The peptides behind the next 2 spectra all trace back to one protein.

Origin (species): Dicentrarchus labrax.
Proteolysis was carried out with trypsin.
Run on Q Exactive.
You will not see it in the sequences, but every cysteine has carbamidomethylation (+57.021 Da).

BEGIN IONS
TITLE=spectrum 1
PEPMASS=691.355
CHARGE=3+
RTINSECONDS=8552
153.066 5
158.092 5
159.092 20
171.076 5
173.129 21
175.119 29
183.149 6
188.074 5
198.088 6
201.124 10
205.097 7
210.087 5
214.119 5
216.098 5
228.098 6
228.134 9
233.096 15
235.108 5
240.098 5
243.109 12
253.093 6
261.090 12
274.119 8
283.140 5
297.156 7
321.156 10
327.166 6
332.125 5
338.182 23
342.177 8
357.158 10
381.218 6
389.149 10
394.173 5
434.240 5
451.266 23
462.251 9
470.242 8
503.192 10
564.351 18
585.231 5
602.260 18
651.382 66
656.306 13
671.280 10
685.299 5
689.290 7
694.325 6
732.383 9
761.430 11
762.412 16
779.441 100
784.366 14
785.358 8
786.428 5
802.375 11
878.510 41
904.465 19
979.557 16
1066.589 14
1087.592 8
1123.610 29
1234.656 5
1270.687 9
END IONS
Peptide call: MEQNVSLFGSTVQSLLYR [0.99]
Annotated peaks: 158.092 is y1-NH3, 173.129 is internal-SL-CO, 175.119 is y1, 198.088 is internal-QS-H2O, 201.124 is internal-SL, 205.097 is internal-FG, 214.119 is internal-NV, 216.098 is internal-QS, 228.134 is internal-VQ, 233.096 is a2, 243.109 is internal-QN, 261.090 is b2, 321.156 is y2-NH3, 338.182 is y2, 342.177 is internal-QNV, 381.218 is y6-H2O++, 389.149 is b3, 434.240 is y3-NH3, 451.266 is y3, 503.192 is b4, 564.351 is y4, 585.231 is b5-NH3, 602.260 is b5, 651.382 is y5, 671.280 is b6-H2O, 689.290 is b6, 761.430 is y6-H2O, 762.412 is y6-NH3, 779.441 is y6, 784.366 is b7-H2O, 802.375 is b7, 878.510 is y7, 979.557 is y8, 1066.589 is y9, 1123.610 is y10, 1270.687 is y11

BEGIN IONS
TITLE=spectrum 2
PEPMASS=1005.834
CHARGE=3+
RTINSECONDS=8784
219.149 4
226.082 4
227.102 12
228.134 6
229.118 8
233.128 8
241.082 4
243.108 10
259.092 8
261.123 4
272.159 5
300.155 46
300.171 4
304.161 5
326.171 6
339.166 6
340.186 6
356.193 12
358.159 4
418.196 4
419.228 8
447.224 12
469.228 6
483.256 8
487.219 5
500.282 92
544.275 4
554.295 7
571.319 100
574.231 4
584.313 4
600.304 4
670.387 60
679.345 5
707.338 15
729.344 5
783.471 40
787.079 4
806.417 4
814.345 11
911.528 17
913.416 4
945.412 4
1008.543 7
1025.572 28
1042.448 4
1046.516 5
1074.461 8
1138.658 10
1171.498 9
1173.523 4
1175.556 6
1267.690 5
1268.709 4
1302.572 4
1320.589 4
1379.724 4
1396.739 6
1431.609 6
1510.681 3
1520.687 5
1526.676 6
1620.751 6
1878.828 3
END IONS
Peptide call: AEVFPYPEIESEEVEELNQLVAPVER [0.99]
Annotated peaks: 227.102 is internal-PE, 228.134 is internal-LN, 229.118 is internal-EV, 233.128 is internal-PY-CO, 241.082 is internal-EE-H2O, 243.108 is internal-NQ, 259.092 is internal-EE, 261.123 is internal-PY, 272.159 is a3, 300.155 is b3, 304.161 is y2, 326.171 is internal-PVE, 340.186 is internal-PEI, 356.193 is internal-LNQ, 358.159 is internal-EEV, 419.228 is a4, 447.224 is b4, 469.228 is internal-PEIE, 483.256 is y4-NH3, 487.219 is internal-PYPE, 500.282 is y4, 544.275 is b5, 554.295 is y5-NH3, 571.319 is y5, 600.304 is internal-PYPEI, 670.387 is y6, 679.345 is a6, 707.338 is b6, 729.344 is internal-PYPEIE, 783.471 is y7, 911.528 is y8, 1008.543 is y9-NH3, 1025.572 is y9, 1046.516 is b9, 1138.658 is y10, 1175.556 is b10, 1267.690 is y11, 1379.724 is y12-NH3, 1396.739 is y12, 1520.687 is b13

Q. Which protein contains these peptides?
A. Complex I assembly factor ACAD9, mitochondrial (acad9, A0A8C4E509).

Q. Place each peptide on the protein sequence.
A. AEVFPYPEIESEEVEELNQLVAPVER (68-93), MEQNVSLFGSTVQSLLYR (517-534).

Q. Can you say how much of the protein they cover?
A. 44 of the 637 residues, or 7%.